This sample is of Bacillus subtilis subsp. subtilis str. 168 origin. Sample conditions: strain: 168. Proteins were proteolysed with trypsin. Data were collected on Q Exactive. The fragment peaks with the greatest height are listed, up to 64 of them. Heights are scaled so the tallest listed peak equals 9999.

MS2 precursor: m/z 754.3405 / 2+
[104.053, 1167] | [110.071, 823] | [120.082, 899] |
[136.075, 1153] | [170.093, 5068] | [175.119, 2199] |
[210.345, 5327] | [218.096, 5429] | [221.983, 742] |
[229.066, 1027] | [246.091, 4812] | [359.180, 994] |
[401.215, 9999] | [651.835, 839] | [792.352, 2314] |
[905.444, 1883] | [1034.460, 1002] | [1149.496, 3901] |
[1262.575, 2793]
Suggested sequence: NMLDELEFDPER (prob. 0.99)
Elemental formula: C64H98N16O24S | Theoretical neutral mass: 1506.6661 Da | Precursor error: +0.3 ppm | Bonds covered: 7 of 11 | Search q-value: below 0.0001 | Taxon: Bacillus subtilis | Observed mass: 1506.666 Da | Order taken from the database: N1-M2, E7-D9, P10-E11
Peak labels: {"104.053": "M immonium", "120.082": "F immonium", "175.119": "y1", "218.096": "a2", "229.066": "b2-NH3", "246.091": "b2", "359.180": "b3", "401.215": "y3", "792.352": "y6", "905.444": "y7", "1034.460": "y8", "1149.496": "y9", "1262.575": "y10"}